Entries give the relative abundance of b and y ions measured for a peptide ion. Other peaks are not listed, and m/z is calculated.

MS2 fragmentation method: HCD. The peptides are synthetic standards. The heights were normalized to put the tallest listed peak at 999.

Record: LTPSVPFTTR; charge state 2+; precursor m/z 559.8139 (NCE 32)
(175.12,43)[y(1)] (215.14,158)[b(2)] (276.17,17)[y(2)] (311.17,77)[y(5)(2+)]
(360.71,44)[y(6)(2+)] (377.21,8)[y(3)] (452.75,373)[y(8)(2+)] (503.27,32)[y(9)(2+)]
(524.28,35)[y(4)] (621.34,999)[y(5)] (720.40,107)[y(6)] (807.44,160)[y(7)]
(904.49,412)[y(8)] (1005.54,15)[y(9)]

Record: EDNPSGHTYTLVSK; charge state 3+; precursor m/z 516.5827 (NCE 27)
(147.11,33)[y(1)] (223.65,5)[y(4)(2+)] (234.14,90)[y(2)] (245.08,72)[b(2)]
(274.18,9)[y(5)(2+)] (333.21,40)[y(3)] (355.71,2)[y(6)(2+)] (359.12,22)[b(3)]
(406.23,12)[y(7)(2+)] (446.30,33)[y(4)] (474.76,41)[y(8)(2+)] (503.27,167)[y(9)(2+)]
(546.79,302)[y(10)(2+)] (595.31,999)[y(11)(2+)] (608.27,2)[b(11)(2+)] (652.34,171)[y(12)(2+)]
(709.85,53)[y(13)(2+)] (811.46,45)[y(7)] (948.51,6)[y(8)] (1005.54,14)[y(9)]
(1092.57,9)[y(10)] (1215.53,2)[b(11)]

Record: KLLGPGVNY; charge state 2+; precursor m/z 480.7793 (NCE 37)
(182.08,999)[y(1)] (242.19,130)[b(2)] (296.12,164)[y(2)] (355.27,237)[b(3)]
(395.19,31)[y(3)] (412.29,249)[b(4)] (509.34,68)[b(5)] (549.27,55)[y(5)]
(566.37,527)[b(6)] (606.29,30)[y(6)] (665.43,232)[b(7)] (779.48,133)[b(8)]

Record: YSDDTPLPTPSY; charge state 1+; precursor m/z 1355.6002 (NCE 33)
(182.08,10)[y(1)] (251.10,32)[b(2)] (269.11,91)[y(2)] (366.17,999)[y(3)]
(467.21,91)[y(4)] (481.16,41)[b(4)] (564.27,247)[y(5)] (582.20,81)[b(5)]
(677.35,32)[y(6)] (679.26,68)[b(6)] (774.40,76)[y(7)] (792.34,44)[b(7)]
(875.45,9)[y(8)] (889.39,14)[b(8)] (990.44,14)[b(9)]

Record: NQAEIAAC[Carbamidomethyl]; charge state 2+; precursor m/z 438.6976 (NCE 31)
(179.05,999)[y(1)] (243.11,221)[b(2)] (250.09,227)[y(2)] (314.15,113)[b(3)]
(321.12,27)[y(3)] (443.19,151)[b(4)] (556.27,52)[b(5)] (627.31,30)[b(6)]

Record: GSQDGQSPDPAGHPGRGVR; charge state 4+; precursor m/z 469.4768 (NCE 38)
(145.06,40)[b(2)] (175.12,71)[y(1)] (273.12,22)[b(3)] (321.20,71)[y(6)(2+)]
(331.21,19)[y(3)] (335.19,126)[y(10)(3+)] (388.15,33)[b(4)] (389.73,31)[y(7)(2+)]
(405.88,4)[y(12)(3+)] (418.24,132)[y(8)(2+)] (445.17,9)[b(5)] (453.75,195)[y(9)(2+)]
(502.28,999)[y(10)(2+)] (544.33,3)[y(5)] (559.79,42)[y(11)(2+)] (608.32,48)[y(12)(2+)]
(641.38,83)[y(6)] (651.84,23)[y(13)(2+)] (660.26,3)[b(7)] (744.38,4)[y(15)(2+)]
(778.44,4)[y(7)] (835.46,10)[y(8)] (1003.55,4)[y(10)]

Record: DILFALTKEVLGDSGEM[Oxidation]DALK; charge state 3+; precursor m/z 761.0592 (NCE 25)
(147.11,242)[y(1)] (229.12,367)[b(2)] (260.20,107)[y(2)] (342.20,469)[b(3)]
(433.70,228)[y(8)(2+)] (489.27,156)[b(4)] (516.29,168)[b(9)(2+)] (519.72,147)[y(10)(2+)]
(565.83,249)[b(10)(2+)] (576.27,137)[y(11)(2+)] (673.39,161)[b(6)] (708.39,133)[b(13)(2+)]
(779.36,369)[y(7)] (804.89,353)[y(15)(2+)] (861.43,432)[y(16)(2+)] (866.39,337)[y(8)]
(896.95,919)[y(17)(2+)] (902.53,178)[b(8)] (970.49,701)[y(18)(2+)] (981.42,226)[y(9)]
(1027.03,246)[y(19)(2+)] (1031.58,331)[b(9)] (1038.44,999)[y(10)] (1130.65,545)[b(10)]
(1151.52,305)[y(11)]

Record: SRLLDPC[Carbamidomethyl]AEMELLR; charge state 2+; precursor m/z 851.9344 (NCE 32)
(175.12,102)[y(1)] (244.14,32)[b(2)] (288.20,10)[y(2)] (357.22,12)[b(3)]
(401.29,48)[y(3)] (470.31,22)[b(4)] (521.75,10)[b(9)(2+)] (559.77,10)[y(9)(2+)]
(585.34,999)[b(5)] (651.79,19)[b(11)(2+)] (661.37,43)[y(5)] (790.41,6)[y(6)]
(808.42,6)[y(13)(2+)] (842.42,5)[b(7)] (861.45,12)[y(7)] (913.46,6)[b(8)]
(1021.48,5)[y(8)] (1042.50,35)[b(9)] (1118.53,746)[y(9)] (1173.54,14)[b(10)]
(1233.56,35)[y(10)] (1302.58,34)[b(11)] (1346.64,6)[y(11)] (1415.67,11)[b(12)]
(1459.73,13)[y(12)] (1528.75,13)[b(13)]

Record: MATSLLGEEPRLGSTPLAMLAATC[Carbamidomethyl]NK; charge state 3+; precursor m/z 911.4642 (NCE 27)
(147.11,127)[y(1)] (203.08,94)[b(2)] (261.16,70)[y(2)] (304.13,103)[b(3)]
(504.25,120)[b(5)] (522.23,122)[y(4)] (593.27,93)[y(5)] (595.31,83)[y(11)(2+)]
(617.33,62)[b(6)] (664.31,220)[y(6)] (777.39,145)[y(7)] (820.92,183)[b(16)(2+)]
(877.46,305)[b(17)(2+)] (900.98,409)[y(17)(2+)] (908.43,106)[y(8)] (965.50,158)[y(18)(2+)]
(1030.02,117)[y(19)(2+)] (1058.53,999)[y(20)(2+)] (1092.55,65)[y(10)] (1106.08,69)[b(22)(2+)]
(1115.07,984)[y(21)(2+)] (1156.60,63)[b(23)(2+)] (1171.61,278)[y(22)(2+)] (1189.61,153)[y(11)]
(1215.13,135)[y(23)(2+)] (1265.65,221)[y(24)(2+)] (1301.17,95)[y(25)(2+)] (1543.78,68)[b(15)]